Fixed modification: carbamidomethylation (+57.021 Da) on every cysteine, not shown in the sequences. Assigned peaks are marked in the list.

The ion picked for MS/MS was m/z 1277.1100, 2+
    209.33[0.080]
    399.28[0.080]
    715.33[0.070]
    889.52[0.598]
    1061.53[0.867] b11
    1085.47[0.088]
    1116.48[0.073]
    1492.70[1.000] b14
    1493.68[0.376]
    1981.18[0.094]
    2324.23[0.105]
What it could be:
1. TGPSAGLWGPHRQM[+15.9949]DSSKPM[+15.9949]GAPR | weak, 60%
Observed mass: 2552.205 Da

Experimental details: Origin (species): Homo sapiens. Experimental condition: run type: fraction series; material: kidney cortex biopsy, pooled; fraction: gel slice 14. Enzymatic digestion was performed using trypsin. These spectra were measured on Q Exactive HF.